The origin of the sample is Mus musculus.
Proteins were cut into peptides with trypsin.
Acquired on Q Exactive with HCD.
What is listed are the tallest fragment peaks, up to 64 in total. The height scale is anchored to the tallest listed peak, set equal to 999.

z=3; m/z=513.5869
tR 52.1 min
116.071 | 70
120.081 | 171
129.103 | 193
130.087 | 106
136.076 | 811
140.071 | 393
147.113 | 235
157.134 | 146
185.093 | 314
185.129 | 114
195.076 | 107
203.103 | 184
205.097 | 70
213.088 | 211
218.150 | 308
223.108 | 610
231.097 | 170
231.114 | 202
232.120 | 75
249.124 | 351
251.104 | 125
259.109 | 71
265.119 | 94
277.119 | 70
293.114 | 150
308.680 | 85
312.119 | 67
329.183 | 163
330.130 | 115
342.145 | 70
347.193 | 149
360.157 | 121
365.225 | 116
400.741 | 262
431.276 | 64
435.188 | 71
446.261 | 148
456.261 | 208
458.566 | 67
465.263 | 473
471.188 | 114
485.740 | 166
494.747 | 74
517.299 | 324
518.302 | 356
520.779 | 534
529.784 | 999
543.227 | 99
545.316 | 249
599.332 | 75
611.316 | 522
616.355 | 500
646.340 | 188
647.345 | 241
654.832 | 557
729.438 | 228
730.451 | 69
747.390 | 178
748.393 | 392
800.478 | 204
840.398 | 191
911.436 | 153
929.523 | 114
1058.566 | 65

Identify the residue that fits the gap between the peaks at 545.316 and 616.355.
The separation is 71.039, consistent with alanine (A) at residue mass 71.037.

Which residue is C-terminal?
K, lysine.

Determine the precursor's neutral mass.
The calculation (m/z − 1.00728) × 3 returns 1537.739 Da.

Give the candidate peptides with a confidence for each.
- ETSYEEALANQRK - very high, 99%

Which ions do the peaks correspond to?
147.113 is y1, 431.276 is y3, 545.316 is y4, 616.355 is y5, 308.680 is y5^2, 729.438 is y6, 365.225 is y6^2, 800.478 is y7, 400.741 is y7^2, 929.523 is y8, 465.263 is y8^2, 1058.566 is y9, 529.784 is y9^2, 611.316 is y10^2, 654.832 is y11^2, 231.097 is b2, 129.103 is y1-18, 130.087 is y1-17, 599.332 is y5-17, 456.261 is y8-18^2, 520.779 is y9-18^2, 213.088 is b2-18, 203.103 is a2, 157.134 is internal AL-28, 185.129 is internal AL, 223.108 is internal SY-28, 251.104 is internal SY, 265.119 is internal YE-28, 293.114 is internal YE, 312.119 is internal EEA-18, 330.130 is internal EEA, 136.076 is immonium Y
Likely also present: EFTEAVEAK, charge 2, m/z 512.25; its peaks: 218.150 is y2, 277.119 is b2, 347.193 is y3, 446.261 is y4, 517.299 is y5, 646.340 is y6, 747.390 is y7